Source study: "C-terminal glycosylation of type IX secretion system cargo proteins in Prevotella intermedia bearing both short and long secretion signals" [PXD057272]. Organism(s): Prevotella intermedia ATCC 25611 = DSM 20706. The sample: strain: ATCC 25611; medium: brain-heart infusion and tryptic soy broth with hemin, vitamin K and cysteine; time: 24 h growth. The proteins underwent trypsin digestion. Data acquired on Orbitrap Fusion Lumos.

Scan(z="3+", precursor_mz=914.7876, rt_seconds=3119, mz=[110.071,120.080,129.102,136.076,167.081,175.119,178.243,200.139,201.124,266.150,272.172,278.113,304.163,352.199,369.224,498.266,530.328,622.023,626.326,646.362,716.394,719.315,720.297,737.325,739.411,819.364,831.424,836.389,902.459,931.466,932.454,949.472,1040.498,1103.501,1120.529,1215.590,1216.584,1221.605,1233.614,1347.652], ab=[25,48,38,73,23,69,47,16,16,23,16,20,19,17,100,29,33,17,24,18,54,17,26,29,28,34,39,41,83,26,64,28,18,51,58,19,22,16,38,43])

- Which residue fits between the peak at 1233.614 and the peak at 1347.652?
  Here the gap is 114.038, a match for asparagine (N) with its residue mass of 114.043.

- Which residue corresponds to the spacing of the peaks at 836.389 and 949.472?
  Peak-to-peak difference 113.083; matches leucine or isoleucine (L/I), residue mass 113.084.

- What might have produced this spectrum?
  QVEQDHVIPSVYNLW[Dioxidation]ADADLLER (confidence 90%)

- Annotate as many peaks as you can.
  {"902.459": "y8", "136.076": "imm. Y", "175.119": "y1", "932.454": "b8-NH3", "1120.529": "y9", "716.394": "y6", "1103.501": "y9-NH3", "1347.652": "y11", "836.389": "b7", "831.424": "y7", "1233.614": "y10", "819.364": "b7-NH3", "530.328": "y4", "737.325": "b6", "949.472": "b8", "931.466": "b8-H2O", "720.297": "b6-NH3", "110.071": "imm. H", "1216.584": "y10-NH3", "278.113": "int YN", "1215.590": "b11-NH3", "304.163": "y2", "1040.498": "b18-H2O^2+", "719.315": "b6-H2O", "200.139": "a2"}

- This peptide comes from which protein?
  NADH dehydrogenase (Ubiquinone) chain D (CTI18_11010, A0A0T7APS9), residues 66 to 88 (other genes whose proteins hold it: 11).

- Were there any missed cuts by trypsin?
  No missed sites.

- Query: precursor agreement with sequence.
  Since the calculated m/z is 914.7838, the error works out to +4.1 ppm.

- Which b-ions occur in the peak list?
  b6, b7 and b8.